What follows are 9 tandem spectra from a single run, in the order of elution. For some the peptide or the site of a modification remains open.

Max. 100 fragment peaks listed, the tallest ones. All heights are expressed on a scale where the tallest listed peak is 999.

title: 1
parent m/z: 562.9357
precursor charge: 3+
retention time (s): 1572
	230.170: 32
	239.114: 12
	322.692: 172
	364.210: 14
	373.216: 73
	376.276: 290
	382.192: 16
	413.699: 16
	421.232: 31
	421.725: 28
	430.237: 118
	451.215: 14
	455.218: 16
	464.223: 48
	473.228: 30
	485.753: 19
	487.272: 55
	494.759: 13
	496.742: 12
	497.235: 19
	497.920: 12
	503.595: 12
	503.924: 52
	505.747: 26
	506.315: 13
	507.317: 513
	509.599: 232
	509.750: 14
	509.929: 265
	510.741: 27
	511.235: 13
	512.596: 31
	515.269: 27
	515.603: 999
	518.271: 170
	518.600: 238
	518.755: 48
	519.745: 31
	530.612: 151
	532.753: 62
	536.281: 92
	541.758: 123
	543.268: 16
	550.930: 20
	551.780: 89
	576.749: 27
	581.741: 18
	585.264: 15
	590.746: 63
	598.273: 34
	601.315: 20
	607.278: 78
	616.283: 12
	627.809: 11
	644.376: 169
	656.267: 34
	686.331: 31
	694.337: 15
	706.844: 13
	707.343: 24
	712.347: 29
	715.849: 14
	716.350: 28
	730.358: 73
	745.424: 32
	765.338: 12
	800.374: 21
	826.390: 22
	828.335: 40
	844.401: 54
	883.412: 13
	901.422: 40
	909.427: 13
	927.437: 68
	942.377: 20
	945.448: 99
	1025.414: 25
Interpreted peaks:
m/z 507.317: y2
m/z 376.276: y1
m/z 322.692: y3 2+
m/z 644.376: y3
m/z 541.758: b8-H3PO4 2+
m/z 430.237: y5 2+
m/z 945.448: b7-H3PO4
m/z 551.780: y7 2+
m/z 607.278: b9-H3PO4 2+
m/z 730.358: b5-H3PO4
m/z 373.216: y4 2+
m/z 590.746: b8 2+
m/z 487.272: b3-H3PO4
m/z 844.401: b6-H3PO4
m/z 828.335: b5
m/z 656.267: b9 2+
m/z 745.424: y4
m/z 230.170: tag ion
m/z 421.232: y5-H2O 2+
m/z 421.725: y5-NH3 2+
m/z 1025.414: b7-H2O
m/z 942.377: b6
m/z 601.315: b4-H3PO4
m/z 485.753: y6-H2O 2+
m/z 581.741: b8-H2O 2+
m/z 543.268: y7-NH3 2+
m/z 364.210: y4-H2O 2+
m/z 494.759: y6 2+
m/z 239.114: int(TH)
Possible sequences:
1) [+229.1629]-S[+79.9663]TSNENTHMK[+229.1629], 0.45
2) [+229.1629]-STS[+79.9663]NENTHMK[+229.1629], 0.40
3) [+229.1629]-ST[+79.9663]SNENTHMK[+229.1629], 0.15
Protein match: Probable ATP-dependent helicase PF08_0048 (PF08_0048, C0H4W3)
Species: Plasmodium falciparum

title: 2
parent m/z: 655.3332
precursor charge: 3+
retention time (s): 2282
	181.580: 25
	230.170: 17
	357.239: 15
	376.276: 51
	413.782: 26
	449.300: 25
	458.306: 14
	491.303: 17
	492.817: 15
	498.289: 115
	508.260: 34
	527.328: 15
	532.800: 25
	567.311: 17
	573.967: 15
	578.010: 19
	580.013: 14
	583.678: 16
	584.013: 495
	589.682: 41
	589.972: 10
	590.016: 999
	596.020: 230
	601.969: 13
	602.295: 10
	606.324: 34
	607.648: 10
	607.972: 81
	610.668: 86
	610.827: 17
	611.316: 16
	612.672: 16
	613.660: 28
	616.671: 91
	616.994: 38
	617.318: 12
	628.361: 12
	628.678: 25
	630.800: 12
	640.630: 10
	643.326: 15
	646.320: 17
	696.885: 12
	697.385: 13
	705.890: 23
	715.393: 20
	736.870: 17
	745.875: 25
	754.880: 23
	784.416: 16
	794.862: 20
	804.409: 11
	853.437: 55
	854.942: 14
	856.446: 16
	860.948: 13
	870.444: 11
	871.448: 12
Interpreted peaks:
m/z 498.289: b5 2+
m/z 376.276: y1
m/z 413.782: b4-H3PO4 2+
m/z 745.875: b10-H3PO4 2+
m/z 532.800: b6-H2O 2+
m/z 449.300: b5-H3PO4 2+
m/z 794.862: b10 2+
m/z 715.393: y4
m/z 230.170: tag ion
m/z 491.303: y2
m/z 784.416: y5-H3PO4
m/z 357.239: b3-H3PO4 2+
m/z 492.817: b6-H3PO4 2+
m/z 697.385: y4-H2O
m/z 871.448: y6-H3PO4
m/z 628.361: y3
Possible sequences:
1) [+229.1629]-K[+229.1629]GS[+79.9663]IASS[+79.9663]SHDK[+229.1629], 0.60
2) [+229.1629]-K[+229.1629]GS[+79.9663]IAS[+79.9663]SSHDK[+229.1629], 0.25
3) [+229.1629]-K[+229.1629]GS[+79.9663]IASSS[+79.9663]HDK[+229.1629], 0.05
Protein match: CCAAT-box DNA binding protein subunit B (PF3D7_0618000, C6KT20)
Species: Plasmodium falciparum

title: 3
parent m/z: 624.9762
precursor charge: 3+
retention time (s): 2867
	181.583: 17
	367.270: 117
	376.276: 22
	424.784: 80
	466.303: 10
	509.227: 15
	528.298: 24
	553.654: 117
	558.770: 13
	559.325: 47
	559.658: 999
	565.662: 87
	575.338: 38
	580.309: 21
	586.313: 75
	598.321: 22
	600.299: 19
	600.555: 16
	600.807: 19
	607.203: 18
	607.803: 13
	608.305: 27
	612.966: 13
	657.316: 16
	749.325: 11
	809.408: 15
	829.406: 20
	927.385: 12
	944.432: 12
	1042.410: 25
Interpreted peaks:
m/z 367.270: y2 2+
m/z 424.784: y3 2+
m/z 575.338: y6-H3PO4 2+
m/z 1042.410: b8-H3PO4
m/z 528.298: b4-H3PO4
m/z 376.276: y1
m/z 927.385: b7-H3PO4
m/z 749.325: b9 2+
m/z 466.303: y4-H3PO4 2+
Possible sequences:
1) [+229.1629]-ATGS[+79.9663]SMT[+79.9663]DK[+229.1629]K[+229.1629], 0.60
2) [+229.1629]-AT[+79.9663]GSSMT[+79.9663]DK[+229.1629]K[+229.1629], 0.20
3) [+229.1629]-ATGS[+79.9663]S[+79.9663]MTDK[+229.1629]K[+229.1629], 0.10
Protein match: Major facilitator superfamily-related transporter, putative (PF3D7_0914700, Q8I305)
Species: Plasmodium falciparum

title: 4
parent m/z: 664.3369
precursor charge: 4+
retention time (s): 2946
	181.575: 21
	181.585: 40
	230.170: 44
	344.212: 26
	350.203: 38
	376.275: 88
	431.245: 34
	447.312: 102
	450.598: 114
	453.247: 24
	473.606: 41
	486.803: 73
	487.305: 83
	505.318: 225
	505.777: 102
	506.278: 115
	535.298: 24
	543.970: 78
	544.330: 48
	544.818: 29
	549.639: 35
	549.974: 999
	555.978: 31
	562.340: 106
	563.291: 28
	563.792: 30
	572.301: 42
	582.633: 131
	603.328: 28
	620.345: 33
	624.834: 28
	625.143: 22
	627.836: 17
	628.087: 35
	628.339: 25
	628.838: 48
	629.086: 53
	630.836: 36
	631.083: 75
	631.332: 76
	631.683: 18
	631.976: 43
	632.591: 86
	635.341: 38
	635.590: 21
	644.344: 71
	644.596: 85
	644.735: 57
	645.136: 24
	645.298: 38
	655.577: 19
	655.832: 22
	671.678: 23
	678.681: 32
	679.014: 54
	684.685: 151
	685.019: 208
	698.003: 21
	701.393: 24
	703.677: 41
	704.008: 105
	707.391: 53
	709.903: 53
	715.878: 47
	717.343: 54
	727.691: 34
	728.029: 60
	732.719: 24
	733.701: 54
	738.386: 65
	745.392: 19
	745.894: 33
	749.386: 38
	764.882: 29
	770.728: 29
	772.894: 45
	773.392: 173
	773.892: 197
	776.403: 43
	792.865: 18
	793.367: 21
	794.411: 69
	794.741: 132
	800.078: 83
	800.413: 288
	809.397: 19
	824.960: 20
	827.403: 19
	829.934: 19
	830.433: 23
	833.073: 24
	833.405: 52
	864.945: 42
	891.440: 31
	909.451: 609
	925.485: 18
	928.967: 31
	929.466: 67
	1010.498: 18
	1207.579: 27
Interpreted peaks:
m/z 909.451: b6
m/z 505.318: y2
m/z 582.633: y10 3+
m/z 450.598: y7 3+
m/z 376.275: y1
m/z 487.305: y2-H2O
m/z 717.343: b14 3+
m/z 709.903: y8-H3PO4 2+
m/z 707.391: b4
m/z 544.330: b3
m/z 230.170: tag ion
m/z 749.386: y4
m/z 431.245: b2
m/z 620.345: y3
m/z 891.440: b6-H2O
m/z 1207.579: b9-H3PO4
m/z 344.212: b1
m/z 453.247: y5 2+
m/z 1010.498: b7
m/z 925.485: y12-H3PO4 2+
Possible sequences:
1) [+229.1629]-NSIYSDTQS[+79.9663]SK[+229.1629]REDEK[+229.1629], 0.65
2) [+229.1629]-NSIYSDTQSS[+79.9663]K[+229.1629]REDEK[+229.1629], 0.35
Protein match: Rhomboid-like protease (PF3D7_0506900, Q8I433)
Species: Plasmodium falciparum

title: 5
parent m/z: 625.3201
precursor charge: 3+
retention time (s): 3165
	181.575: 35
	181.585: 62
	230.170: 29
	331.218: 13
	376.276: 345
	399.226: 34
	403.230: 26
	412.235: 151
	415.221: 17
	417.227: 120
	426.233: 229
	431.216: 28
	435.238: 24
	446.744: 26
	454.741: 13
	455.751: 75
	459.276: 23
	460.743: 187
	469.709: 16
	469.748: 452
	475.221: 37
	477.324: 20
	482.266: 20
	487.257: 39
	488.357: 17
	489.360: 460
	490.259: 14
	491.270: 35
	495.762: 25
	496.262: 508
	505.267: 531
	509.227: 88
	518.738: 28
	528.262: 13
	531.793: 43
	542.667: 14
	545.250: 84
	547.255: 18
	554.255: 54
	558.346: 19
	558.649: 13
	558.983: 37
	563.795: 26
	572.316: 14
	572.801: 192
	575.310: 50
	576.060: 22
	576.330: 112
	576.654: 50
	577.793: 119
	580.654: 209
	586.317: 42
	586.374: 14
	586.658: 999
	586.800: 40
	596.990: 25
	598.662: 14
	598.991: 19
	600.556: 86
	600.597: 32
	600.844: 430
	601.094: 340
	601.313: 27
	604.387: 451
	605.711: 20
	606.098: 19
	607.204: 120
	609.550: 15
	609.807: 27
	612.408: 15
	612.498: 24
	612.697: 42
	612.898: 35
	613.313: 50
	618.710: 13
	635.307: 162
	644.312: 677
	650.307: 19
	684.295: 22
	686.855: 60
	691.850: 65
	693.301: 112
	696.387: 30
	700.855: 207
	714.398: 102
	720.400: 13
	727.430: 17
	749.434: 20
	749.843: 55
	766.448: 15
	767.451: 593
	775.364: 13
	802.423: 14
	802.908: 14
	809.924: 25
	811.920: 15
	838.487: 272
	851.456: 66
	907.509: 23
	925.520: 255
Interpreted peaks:
m/z 644.312: b10-H3PO4 2+
m/z 767.451: y4
m/z 505.267: b8-H3PO4 2+
m/z 489.360: y2
m/z 469.748: b7-H3PO4 2+
m/z 604.387: y3
m/z 376.276: y1
m/z 838.487: y5
m/z 925.520: y6
m/z 426.233: b6-H3PO4 2+
m/z 700.855: b11-H3PO4 2+
m/z 693.301: b10 2+
m/z 714.398: b5-H3PO4
m/z 545.250: b8-H2O 2+
m/z 851.456: b6-H3PO4
m/z 749.843: b11 2+
m/z 554.255: b8 2+
m/z 575.310: y8 2+
m/z 531.793: y7 2+
m/z 586.800: b9-H3PO4 2+
m/z 475.221: b6 2+
m/z 230.170: tag ion
m/z 518.738: b7 2+
m/z 907.509: y6-H2O
m/z 459.276: b2
m/z 684.295: b10-H2O 2+
m/z 749.434: y4-H2O
m/z 558.346: b3
m/z 586.374: y3-H2O
m/z 331.218: b1
Possible sequences:
1) [+229.1629]-TQVS[+79.9663]SHSAYDLK[+229.1629], 0.85
2) [+229.1629]-TQVSS[+79.9663]HSAYDLK[+229.1629], 0.15
Mods: a TMT 6/10/11-plex tag on the N-terminus, phosphorylation on S4 and a TMT 6/10/11-plex tag on K12
Precursor mass error: -0.2 ppm
Bonds covered: 11 of 11
Protein match: Trophozoite stage antigen (PF3D7_0318700, Q9NDU5)
Species: Plasmodium falciparum
Order not shown by the fragments: none

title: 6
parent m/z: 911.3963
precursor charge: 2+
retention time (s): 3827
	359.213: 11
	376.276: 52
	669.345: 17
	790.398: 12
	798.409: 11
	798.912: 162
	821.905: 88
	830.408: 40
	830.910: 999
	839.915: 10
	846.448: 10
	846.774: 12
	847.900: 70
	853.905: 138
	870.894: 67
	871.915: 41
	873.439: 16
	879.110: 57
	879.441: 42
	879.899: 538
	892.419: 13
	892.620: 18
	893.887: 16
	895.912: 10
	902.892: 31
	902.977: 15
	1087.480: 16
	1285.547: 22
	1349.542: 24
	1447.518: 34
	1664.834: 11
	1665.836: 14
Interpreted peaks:
m/z 376.276: y1
m/z 902.892: p-NH3 2+
m/z 669.345: b3
m/z 359.213: b1
Possible sequences:
1) [+229.1629]-EYFS[+79.9663]NM[+15.9949]SM[+15.9949]DK[+229.1629], 0.70
2) [+229.1629]-EYFSNM[+15.9949]S[+79.9663]M[+15.9949]DK[+229.1629], 0.20
Protein match: HECT-type E3 ubiquitin transferase (PF3D7_0826100, Q8IB94)
Species: Plasmodium falciparum

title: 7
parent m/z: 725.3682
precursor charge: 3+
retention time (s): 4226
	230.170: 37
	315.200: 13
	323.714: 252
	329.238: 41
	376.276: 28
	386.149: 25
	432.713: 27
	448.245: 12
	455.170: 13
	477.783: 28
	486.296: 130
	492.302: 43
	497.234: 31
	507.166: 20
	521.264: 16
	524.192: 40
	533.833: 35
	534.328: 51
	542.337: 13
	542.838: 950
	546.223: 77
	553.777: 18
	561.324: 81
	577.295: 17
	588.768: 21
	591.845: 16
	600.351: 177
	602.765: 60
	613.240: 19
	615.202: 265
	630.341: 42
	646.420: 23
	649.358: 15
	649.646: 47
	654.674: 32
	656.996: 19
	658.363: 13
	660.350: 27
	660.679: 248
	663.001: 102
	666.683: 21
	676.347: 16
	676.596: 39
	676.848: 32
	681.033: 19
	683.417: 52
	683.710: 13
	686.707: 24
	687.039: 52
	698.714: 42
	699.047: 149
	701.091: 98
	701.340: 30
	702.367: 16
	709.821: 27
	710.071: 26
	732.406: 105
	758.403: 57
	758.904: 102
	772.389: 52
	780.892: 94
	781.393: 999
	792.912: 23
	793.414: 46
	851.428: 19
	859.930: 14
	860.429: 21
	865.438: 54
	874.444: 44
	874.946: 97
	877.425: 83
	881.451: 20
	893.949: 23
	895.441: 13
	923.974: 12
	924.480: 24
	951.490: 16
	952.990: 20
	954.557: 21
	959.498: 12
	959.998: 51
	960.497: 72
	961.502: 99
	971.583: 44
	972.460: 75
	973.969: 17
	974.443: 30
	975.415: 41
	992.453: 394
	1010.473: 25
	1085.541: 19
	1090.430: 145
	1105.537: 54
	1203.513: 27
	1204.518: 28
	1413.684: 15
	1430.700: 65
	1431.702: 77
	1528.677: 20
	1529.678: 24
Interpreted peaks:
m/z 542.838: y7 2+
m/z 992.453: b7-H3PO4
m/z 323.714: y3 2+
m/z 600.351: y8 2+
m/z 1090.430: b7
m/z 486.296: y6 2+
m/z 758.904: y11 2+ iso1
m/z 877.425: b6-H3PO4
m/z 561.324: b3-H3PO4
m/z 1431.702: b11-H3PO4 iso1
m/z 1430.700: b11-H3PO4
m/z 758.403: y11 2+
m/z 1105.537: b8-H3PO4
m/z 534.328: y7-NH3 2+
m/z 874.444: y13-H3PO4 2+
m/z 971.583: y6
m/z 492.302: b2
m/z 329.238: b1
m/z 230.170: tag ion
m/z 533.833: y7-H2O 2+
m/z 477.783: y6-NH3 2+
m/z 1204.518: b8 iso1
m/z 376.276: y1
m/z 1203.513: b8
m/z 1529.678: b11 iso1
m/z 792.912: y12-H3PO4 2+
m/z 646.420: y3
m/z 954.557: y6-NH3
m/z 1528.677: b11
m/z 649.358: y9-NH3 2+
m/z 315.200: y3-NH3 2+
Possible sequences:
1) [+229.1629]-VYS[+79.9663]SNDDIPLDNRK[+229.1629], 0.95
Mods: a TMT 6/10/11-plex tag on the N-terminus, phosphorylation on S3 and a TMT 6/10/11-plex tag on K14
Precursor mass error: +0.3 ppm
Bonds covered: 8 of 13
Protein match: GTPase-activating protein, putative (PF3D7_1405100, Q8IM43)
Species: Plasmodium falciparum
Order not shown by the fragments: S4-D6, P9-D11, N12-R13

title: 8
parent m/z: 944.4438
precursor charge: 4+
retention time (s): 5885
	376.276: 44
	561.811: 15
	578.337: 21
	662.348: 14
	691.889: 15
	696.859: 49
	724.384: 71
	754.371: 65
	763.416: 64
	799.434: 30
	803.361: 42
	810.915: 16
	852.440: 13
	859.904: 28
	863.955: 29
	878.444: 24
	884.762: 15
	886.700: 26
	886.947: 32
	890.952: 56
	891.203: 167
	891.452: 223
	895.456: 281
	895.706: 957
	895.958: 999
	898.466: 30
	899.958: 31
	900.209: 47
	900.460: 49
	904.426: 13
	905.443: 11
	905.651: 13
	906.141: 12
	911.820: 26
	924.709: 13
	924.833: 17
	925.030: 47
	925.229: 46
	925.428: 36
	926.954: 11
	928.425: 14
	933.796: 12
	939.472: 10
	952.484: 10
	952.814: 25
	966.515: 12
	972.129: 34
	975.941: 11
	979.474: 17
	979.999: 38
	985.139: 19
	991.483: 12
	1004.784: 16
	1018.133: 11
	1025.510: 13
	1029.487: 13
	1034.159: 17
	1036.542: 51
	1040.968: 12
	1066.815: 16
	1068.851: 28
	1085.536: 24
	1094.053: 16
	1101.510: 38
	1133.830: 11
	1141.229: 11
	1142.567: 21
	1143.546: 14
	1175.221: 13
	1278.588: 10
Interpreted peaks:
m/z 724.384: b4
m/z 754.371: b11-H3PO4 2+
m/z 763.416: y5
m/z 1036.542: y14-H3PO4 2+
m/z 696.859: b10-H3PO4 2+
m/z 376.276: y1
m/z 803.361: b11 2+
m/z 979.999: y13-H3PO4 2+
m/z 799.434: y10 2+
m/z 898.466: y12-H3PO4 2+
m/z 863.955: y11 2+
m/z 859.904: b12 2+
m/z 1085.536: y14 2+
m/z 878.444: y6
m/z 578.337: y3
m/z 1004.784: b20 3+
m/z 1094.053: y15-H3PO4 2+
m/z 810.915: b12-H3PO4 2+
m/z 691.889: y8 2+
m/z 561.811: b7 2+
m/z 662.348: b9 2+
m/z 1025.510: y7
m/z 966.515: b6
m/z 975.941: b14-H3PO4 2+
m/z 1133.830: b24 3+
Possible sequences:
1) [+229.1629]-HLEDLERSNS[+79.9663]DIYS[+79.9663]ESQK[+229.1629]FDNASDK[+229.1629], 0.80
2) [+229.1629]-HLEDLERS[+79.9663]NSDIYS[+79.9663]ESQK[+229.1629]FDNASDK[+229.1629], 0.15
Protein match: Glideosome-associated protein 45 (GAP45, Q8I5I8)
Species: Plasmodium falciparum

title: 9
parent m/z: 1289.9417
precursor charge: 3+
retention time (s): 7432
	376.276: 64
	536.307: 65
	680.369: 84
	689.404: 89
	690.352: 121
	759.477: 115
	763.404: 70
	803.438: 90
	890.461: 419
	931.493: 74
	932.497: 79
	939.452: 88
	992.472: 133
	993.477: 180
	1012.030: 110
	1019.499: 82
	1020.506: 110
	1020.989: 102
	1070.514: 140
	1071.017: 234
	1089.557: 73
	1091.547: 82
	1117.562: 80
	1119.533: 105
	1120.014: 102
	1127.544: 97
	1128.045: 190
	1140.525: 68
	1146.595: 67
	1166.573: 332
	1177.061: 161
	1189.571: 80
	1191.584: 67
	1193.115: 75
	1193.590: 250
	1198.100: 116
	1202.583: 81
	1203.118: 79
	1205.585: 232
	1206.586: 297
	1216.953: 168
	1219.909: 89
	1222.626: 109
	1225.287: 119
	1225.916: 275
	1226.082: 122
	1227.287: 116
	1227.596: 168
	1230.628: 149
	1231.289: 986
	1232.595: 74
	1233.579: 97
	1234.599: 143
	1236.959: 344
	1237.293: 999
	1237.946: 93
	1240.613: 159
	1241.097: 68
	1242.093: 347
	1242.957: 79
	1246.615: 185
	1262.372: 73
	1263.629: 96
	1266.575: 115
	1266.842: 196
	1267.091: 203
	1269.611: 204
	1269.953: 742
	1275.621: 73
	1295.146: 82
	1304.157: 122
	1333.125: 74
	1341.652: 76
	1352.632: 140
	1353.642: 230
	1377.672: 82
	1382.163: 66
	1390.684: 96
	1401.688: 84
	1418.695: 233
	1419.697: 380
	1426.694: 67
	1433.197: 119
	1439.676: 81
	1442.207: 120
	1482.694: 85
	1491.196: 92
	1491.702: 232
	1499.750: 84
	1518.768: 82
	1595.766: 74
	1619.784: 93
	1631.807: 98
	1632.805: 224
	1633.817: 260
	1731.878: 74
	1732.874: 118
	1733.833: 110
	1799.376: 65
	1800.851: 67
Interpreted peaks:
m/z 1419.697: y10 iso1
m/z 1206.586: y8 iso1
m/z 1418.695: y10
m/z 1205.585: y8
m/z 992.472: y6
m/z 759.477: b3
m/z 1631.807: y12
m/z 1499.750: y11-H2O
m/z 1091.547: y7
m/z 1439.676: b9-NH3
m/z 763.404: y4
m/z 376.276: y1
Possible sequences:
1) [+229.1629]-K[+229.1629]GDNTSLS[+79.9663]DMEEEYVNVNVNVNDEEEK[+229.1629], 0.50
2) [+229.1629]-K[+229.1629]GDNTS[+79.9663]LSDMEEEYVNVNVNVNDEEEK[+229.1629], 0.25
3) [+229.1629]-K[+229.1629]GDNT[+79.9663]SLSDMEEEYVNVNVNVNDEEEK[+229.1629], 0.05
4) [+229.1629]-K[+229.1629]GDNTSLSDMEEEY[+79.9663]VNVNVNVNDEEEK[+229.1629], 0.05
Protein match: Myosin E, putative (PF3D7_0613900, C6KSY1)
Species: Plasmodium falciparum

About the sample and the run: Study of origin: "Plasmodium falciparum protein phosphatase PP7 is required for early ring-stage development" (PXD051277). The sample comes from Plasmodium falciparum 3D7. The study examines the role of the calcium-dependent phosphatase PP7 in asexual blood-stage Plasmodium falciparum using a rapamycin-inducible DiCre gene disruption line. Schizonts from vehicle (DMSO) and rapamycin-treated PP7-HA:loxP parasites (five replicates each) were pooled into one TMT10plex set for phosphoproteomics, so each run mixes both conditions. Saponin-lysed schizont pellets, urea lysis, LysC/trypsin digestion, TMT10plex labelling and pooling, SMOAC (TiO2 then Fe-NTA) phosphopeptide enrichment, basic reversed-phase fractionation; Orbitrap Eclipse with HCD MS2 or SPS-MS3 acquisition. Experimental condition: strain: 3D7 DiCre PP7-HA:loxP; material: schizonts (saponin-lysed parasite pellet); medium: RPMI 1640 with Albumax II in human erythrocytes; extract: SMOAC phosphopeptide enrichment, basic reversed-phase fractionation; tmt channels: vehicle (DMSO) vs rapamycin-induced PP7 disruption, 5 each; fraction: fraction 4. Peptides were produced with trypsin as the protease. The mass spectrometer used was Orbitrap Eclipse, with CID as the fragmentation method.